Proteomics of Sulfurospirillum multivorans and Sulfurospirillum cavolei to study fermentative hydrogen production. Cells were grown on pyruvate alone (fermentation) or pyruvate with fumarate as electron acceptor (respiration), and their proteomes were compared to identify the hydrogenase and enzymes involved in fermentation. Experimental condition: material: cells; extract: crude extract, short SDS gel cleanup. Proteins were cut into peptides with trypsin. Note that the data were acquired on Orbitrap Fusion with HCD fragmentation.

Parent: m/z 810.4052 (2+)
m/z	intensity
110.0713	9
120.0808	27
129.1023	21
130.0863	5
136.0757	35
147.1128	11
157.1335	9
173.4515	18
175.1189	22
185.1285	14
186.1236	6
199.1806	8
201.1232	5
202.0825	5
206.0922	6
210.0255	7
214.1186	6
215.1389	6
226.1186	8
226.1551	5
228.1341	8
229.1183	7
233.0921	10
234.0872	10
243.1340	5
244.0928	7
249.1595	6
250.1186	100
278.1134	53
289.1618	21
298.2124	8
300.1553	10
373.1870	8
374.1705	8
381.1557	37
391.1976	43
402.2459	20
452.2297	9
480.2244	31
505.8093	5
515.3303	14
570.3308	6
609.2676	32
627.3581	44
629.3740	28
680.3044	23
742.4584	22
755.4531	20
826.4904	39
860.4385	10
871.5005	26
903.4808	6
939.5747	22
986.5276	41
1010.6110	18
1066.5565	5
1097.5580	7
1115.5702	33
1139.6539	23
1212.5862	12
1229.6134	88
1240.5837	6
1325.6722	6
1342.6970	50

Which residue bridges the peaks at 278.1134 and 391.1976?
Gap: 113.0842 | Match: leucine or isoleucine (L/I) | Residue mass: 113.0841

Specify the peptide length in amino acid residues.
Residues: 13.

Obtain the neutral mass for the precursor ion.
A neutral mass of 1618.796 Da follows from (m/z − 1.00728) × 2.

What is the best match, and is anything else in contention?
NYLNEDELNLLNR
Chance of being right: 99%
Competing matches: none found

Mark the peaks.
136.08 = immonium Y | 175.12 = y1 | 215.14 = int. EL-CO | 228.13 = int. LN | 243.13 = int. EL | 244.09 = int. NE | 250.12 = a2 | 278.11 = b2 | 289.16 = y2 | 373.19 = b3-H2O | 374.17 = b3-NH3 | 391.20 = b3 | 402.25 = y3 | 515.33 = y4 | 629.37 = y5 | 742.46 = y6 | 871.50 = y7 | 986.53 = y8 | 1097.56 = y9-H2O | 1115.57 = y9 | 1212.59 = y10-NH3 | 1229.61 = y10 | 1325.67 = y11-NH3 | 1342.70 = y11